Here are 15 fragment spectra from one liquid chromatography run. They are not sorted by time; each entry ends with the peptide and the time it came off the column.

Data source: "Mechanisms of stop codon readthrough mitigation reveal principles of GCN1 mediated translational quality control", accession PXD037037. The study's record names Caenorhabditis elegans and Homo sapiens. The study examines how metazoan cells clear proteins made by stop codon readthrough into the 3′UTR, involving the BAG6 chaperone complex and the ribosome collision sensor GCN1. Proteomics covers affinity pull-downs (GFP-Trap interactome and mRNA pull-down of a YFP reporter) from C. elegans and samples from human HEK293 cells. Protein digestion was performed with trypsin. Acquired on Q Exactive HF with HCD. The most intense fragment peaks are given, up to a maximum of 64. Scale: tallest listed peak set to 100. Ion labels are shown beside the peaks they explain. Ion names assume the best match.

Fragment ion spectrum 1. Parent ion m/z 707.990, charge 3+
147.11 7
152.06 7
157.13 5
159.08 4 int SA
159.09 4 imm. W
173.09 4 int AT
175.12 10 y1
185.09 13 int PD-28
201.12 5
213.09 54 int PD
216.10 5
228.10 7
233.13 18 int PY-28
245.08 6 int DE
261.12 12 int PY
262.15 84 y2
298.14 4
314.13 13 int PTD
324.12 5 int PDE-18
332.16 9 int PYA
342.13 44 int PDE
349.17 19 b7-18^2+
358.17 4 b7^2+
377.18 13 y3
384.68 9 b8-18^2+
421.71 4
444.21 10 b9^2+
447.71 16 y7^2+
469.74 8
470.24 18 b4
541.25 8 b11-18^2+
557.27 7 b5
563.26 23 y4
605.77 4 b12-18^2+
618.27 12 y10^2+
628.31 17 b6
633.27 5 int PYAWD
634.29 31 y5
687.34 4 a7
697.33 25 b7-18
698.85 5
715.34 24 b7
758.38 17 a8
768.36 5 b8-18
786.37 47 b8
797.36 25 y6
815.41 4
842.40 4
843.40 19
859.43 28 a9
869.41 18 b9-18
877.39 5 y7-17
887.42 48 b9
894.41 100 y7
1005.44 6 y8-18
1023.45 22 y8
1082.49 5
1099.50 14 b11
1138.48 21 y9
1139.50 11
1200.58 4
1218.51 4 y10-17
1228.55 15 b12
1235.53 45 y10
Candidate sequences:
1. RPTDSASATPDEPYAWDSR, 0.99
Recorded at 71.3 min

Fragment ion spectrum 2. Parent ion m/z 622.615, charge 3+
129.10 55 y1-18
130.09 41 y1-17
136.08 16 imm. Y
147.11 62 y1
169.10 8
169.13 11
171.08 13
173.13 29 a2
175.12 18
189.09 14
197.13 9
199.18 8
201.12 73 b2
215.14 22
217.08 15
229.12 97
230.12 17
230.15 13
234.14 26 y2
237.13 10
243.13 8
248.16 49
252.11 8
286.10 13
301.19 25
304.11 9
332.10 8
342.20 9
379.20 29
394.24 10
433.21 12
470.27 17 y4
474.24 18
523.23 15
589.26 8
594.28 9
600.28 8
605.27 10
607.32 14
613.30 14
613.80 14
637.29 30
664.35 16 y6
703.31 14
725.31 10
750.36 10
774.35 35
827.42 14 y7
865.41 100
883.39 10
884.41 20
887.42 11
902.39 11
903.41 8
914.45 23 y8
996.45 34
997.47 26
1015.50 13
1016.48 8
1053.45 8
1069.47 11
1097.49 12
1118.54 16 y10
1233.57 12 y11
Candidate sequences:
1. ISTDSEDGFSYGHHVSK, 0.99
Recorded at 45.5 min

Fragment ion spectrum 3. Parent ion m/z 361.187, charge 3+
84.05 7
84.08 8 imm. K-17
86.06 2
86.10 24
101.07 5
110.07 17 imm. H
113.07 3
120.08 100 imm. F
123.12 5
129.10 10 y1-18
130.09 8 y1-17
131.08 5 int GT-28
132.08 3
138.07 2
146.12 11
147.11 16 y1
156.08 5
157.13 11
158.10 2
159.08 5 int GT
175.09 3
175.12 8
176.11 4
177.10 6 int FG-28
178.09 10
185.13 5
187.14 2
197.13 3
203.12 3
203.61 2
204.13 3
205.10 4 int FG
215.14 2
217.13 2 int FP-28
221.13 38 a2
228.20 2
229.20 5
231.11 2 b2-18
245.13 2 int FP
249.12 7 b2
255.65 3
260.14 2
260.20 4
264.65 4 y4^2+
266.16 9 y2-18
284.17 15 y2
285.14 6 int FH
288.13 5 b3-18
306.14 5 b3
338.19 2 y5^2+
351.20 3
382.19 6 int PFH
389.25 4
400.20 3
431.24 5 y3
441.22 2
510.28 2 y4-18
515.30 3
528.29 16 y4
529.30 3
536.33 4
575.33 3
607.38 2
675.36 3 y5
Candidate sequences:
1. TFGTFPFHK, 0.99
Recorded at 86.7 min

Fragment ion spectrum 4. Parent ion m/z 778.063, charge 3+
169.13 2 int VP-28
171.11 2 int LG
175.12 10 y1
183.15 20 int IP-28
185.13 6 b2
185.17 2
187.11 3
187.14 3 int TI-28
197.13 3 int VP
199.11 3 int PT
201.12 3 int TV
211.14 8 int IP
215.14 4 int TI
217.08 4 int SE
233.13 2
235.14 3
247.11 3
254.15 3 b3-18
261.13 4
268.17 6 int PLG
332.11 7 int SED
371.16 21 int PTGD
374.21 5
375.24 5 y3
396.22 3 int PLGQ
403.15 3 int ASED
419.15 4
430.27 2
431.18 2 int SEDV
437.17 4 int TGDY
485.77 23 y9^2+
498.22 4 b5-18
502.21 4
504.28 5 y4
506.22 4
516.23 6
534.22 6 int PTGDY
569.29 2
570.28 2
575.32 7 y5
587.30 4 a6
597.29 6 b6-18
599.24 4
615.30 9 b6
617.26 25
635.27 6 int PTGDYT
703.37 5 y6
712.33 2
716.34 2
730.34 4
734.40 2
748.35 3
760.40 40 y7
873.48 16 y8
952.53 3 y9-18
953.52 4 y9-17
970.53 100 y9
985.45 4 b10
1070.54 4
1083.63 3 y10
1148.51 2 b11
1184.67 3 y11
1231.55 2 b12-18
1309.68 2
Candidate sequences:
1. LASEDVPTGDYTIPLGQAETVR, 0.99
Recorded at 130.0 min

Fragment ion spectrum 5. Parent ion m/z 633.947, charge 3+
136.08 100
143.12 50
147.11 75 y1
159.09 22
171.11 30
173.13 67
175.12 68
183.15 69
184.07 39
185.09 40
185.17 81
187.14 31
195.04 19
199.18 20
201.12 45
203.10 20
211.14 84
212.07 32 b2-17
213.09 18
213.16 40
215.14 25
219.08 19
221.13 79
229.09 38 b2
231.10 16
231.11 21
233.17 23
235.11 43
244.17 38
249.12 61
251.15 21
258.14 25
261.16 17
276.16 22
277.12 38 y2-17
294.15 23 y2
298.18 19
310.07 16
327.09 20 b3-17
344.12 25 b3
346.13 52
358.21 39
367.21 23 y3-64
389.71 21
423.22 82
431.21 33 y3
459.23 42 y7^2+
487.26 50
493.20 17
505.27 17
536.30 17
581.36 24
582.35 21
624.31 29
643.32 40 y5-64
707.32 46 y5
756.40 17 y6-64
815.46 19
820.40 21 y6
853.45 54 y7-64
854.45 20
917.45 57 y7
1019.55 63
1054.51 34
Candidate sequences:
1. NNDFTEDFPIFEHM(+15.99)K, 0.99
Recorded at 129.3 min

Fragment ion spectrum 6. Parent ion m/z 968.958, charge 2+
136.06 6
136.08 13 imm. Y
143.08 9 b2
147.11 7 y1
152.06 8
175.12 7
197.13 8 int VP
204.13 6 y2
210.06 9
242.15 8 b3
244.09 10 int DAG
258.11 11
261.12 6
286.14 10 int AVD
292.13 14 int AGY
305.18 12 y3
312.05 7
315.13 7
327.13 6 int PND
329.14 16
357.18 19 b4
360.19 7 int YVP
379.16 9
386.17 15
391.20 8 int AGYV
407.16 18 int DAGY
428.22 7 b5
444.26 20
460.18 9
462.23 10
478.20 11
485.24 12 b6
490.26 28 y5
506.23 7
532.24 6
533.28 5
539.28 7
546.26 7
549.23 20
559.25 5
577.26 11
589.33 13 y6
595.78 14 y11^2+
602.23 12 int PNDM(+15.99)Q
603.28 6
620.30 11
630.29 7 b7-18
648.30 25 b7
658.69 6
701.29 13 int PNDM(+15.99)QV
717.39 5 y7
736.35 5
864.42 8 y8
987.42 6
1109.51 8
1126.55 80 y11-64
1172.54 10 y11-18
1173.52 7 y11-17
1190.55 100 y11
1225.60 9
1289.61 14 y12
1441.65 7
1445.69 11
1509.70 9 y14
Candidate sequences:
1. AAVDAGYVPNDM(+15.99)QVGQTGK, 0.99
Recorded at 69.1 min

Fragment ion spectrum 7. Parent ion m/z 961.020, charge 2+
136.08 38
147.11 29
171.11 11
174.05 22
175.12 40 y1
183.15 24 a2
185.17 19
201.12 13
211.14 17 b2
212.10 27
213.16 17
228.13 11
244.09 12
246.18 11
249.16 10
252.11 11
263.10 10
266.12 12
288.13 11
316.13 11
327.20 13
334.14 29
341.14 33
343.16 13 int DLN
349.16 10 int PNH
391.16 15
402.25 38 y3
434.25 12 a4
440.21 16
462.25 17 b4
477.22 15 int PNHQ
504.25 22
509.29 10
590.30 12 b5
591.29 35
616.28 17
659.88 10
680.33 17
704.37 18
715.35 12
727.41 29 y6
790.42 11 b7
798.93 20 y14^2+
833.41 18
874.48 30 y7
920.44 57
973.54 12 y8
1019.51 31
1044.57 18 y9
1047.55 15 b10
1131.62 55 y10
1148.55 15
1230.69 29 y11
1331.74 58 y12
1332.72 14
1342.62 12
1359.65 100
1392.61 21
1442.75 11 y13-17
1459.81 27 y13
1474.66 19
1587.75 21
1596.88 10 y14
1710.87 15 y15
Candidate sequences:
1. LPNHQTVSAVFPLDLNR, 0.99
Recorded at 127.0 min

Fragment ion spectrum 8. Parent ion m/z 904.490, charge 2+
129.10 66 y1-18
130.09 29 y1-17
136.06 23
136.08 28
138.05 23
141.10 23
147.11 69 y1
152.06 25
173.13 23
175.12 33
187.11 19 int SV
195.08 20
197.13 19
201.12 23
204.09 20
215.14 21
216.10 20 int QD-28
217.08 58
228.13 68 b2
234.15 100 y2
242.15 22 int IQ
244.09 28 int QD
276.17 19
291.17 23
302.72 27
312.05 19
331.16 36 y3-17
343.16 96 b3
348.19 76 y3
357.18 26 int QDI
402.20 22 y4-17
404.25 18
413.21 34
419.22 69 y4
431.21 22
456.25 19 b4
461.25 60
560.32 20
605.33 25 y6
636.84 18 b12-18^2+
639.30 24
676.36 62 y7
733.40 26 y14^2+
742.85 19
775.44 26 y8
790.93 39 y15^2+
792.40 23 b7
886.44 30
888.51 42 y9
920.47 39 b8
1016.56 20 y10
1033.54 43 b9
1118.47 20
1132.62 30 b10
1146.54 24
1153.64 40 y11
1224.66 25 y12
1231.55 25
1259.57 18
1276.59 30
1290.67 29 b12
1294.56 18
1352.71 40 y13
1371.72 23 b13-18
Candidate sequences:
1. VQDIQAHQLVASVANSK, 0.99
Recorded at 81.8 min

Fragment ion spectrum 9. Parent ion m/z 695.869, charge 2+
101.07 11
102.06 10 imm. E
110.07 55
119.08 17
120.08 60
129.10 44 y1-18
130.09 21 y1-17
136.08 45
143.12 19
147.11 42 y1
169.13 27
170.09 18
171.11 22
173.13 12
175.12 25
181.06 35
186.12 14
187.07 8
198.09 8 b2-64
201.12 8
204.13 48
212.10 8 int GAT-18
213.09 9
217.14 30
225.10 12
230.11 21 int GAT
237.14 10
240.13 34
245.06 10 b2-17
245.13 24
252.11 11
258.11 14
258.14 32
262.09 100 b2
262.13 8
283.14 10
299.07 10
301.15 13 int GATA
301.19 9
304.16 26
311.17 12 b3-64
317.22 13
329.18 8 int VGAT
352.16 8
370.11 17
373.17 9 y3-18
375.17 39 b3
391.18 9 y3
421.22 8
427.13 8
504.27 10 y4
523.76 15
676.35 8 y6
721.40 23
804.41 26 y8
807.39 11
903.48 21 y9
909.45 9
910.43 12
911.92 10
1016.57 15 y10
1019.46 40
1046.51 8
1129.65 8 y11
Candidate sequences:
1. NM(+15.99)ILVGATAIEDK, 0.99
Recorded at 92.7 min

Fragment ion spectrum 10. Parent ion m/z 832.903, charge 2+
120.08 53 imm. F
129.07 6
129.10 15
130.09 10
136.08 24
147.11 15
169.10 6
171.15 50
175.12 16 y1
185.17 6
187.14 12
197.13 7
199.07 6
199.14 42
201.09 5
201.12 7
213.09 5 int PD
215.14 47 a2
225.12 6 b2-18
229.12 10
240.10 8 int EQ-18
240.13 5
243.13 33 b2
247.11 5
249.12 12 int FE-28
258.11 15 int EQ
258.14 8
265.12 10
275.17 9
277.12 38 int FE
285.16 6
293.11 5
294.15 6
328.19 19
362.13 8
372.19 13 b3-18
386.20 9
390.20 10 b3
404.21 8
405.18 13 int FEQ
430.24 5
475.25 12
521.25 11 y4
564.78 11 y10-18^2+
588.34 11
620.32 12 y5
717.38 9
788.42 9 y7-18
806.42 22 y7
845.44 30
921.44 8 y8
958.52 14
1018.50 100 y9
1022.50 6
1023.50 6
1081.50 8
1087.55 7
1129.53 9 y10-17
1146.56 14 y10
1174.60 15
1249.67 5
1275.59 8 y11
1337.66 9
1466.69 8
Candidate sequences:
1. EIFEQPDSVVNTMR, 0.99
Likely also present: VVEYSELGAELAEQK, charge 2, m/z 832.92; its peaks: y1 147.11, b2 199.14, y2 275.17, b3 328.19, y3 404.21, y4 475.25, y5 588.34, y6 717.38, y8 845.44, y9 958.52, y11 1174.60, y12 1337.66
Recorded at 111.1 min

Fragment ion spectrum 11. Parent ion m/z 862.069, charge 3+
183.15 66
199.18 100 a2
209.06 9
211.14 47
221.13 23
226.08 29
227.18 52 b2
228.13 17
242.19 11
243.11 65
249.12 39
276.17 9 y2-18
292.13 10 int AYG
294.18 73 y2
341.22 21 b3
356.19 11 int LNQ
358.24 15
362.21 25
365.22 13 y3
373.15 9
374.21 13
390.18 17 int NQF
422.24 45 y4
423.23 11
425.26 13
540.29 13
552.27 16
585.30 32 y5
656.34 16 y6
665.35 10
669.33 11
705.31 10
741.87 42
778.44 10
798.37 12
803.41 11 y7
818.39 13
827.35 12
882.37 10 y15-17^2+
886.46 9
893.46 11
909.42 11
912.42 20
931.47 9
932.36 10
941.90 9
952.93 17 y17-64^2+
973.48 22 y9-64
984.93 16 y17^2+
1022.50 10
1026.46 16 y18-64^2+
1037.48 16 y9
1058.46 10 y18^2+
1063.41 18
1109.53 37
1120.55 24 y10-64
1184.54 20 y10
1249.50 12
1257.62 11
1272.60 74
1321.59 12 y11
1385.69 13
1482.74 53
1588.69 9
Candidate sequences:
1. LLNQFSTQDDTHFSM(+15.99)FAYGAFK, 0.99
Likely also present: KLPIYSEDLIEEFK, charge 2, m/z 862.46; its peaks: b2 242.19, y5 665.35, y6 778.44, y7 893.46, y8 1022.50, y9 1109.53, y10 1272.60, y11 1385.69, y12 1482.74
Recorded at 140.2 min

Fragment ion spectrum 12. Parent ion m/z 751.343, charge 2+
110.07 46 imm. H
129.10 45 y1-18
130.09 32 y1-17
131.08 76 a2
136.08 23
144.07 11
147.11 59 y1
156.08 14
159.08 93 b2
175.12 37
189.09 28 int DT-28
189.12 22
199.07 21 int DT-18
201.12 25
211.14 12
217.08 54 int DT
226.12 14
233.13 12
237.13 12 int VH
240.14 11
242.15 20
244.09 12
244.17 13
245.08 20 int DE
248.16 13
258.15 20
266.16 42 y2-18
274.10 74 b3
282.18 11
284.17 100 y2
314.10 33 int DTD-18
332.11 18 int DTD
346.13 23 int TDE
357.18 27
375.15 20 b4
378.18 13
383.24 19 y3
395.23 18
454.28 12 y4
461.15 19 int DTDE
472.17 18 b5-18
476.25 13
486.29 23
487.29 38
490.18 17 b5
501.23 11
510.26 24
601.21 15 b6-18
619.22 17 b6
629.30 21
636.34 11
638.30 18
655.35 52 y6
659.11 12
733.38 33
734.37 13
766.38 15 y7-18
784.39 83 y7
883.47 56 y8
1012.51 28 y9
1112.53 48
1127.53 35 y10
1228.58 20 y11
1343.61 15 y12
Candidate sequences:
1. SADTDEVESNAVHK, 0.99
Recorded at 28.3 min

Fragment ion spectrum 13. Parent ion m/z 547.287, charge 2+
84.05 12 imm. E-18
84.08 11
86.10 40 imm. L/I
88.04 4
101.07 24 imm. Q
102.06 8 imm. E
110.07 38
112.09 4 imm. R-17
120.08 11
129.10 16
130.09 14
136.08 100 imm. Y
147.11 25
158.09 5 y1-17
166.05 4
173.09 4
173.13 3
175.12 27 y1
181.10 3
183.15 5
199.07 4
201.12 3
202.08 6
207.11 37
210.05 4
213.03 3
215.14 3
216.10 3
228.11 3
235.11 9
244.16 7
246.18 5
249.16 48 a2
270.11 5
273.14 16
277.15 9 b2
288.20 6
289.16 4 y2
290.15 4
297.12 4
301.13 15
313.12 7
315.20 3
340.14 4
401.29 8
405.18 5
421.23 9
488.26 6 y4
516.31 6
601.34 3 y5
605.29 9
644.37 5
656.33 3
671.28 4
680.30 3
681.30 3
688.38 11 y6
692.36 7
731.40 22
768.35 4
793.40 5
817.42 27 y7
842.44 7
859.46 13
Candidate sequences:
1. YIESLAQNR, 0.98
Recorded at 49.5 min

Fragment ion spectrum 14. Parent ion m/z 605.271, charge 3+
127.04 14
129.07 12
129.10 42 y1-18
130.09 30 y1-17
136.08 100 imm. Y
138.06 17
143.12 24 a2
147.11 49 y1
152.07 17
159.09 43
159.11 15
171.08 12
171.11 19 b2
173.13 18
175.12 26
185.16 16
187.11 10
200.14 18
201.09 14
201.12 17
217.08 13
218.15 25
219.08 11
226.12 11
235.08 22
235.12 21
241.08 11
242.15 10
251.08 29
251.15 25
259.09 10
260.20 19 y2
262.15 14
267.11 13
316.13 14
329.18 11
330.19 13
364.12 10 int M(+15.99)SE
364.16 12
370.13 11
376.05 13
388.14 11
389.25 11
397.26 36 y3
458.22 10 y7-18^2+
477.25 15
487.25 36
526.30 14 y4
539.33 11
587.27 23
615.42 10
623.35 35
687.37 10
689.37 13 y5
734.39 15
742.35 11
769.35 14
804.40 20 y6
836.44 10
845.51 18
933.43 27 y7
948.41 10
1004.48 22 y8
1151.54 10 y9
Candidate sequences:
1. VAM(+15.99)SEEFAEDYEHLK, 0.99
Recorded at 83.3 min

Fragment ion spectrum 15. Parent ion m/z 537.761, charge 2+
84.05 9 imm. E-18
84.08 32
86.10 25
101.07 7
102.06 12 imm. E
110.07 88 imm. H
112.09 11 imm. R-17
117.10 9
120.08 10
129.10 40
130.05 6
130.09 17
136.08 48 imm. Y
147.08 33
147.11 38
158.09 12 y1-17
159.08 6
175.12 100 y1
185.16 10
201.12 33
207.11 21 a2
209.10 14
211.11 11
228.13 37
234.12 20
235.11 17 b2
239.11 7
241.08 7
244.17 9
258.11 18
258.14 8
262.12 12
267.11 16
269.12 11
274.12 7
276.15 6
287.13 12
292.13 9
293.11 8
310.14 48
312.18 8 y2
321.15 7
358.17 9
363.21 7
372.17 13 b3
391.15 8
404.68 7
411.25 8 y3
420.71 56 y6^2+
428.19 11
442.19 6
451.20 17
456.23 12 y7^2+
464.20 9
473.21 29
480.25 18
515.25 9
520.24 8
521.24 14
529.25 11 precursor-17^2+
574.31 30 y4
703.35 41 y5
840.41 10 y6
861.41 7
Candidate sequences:
1. YAHEYVHR, 0.99
Recorded at 13.7 min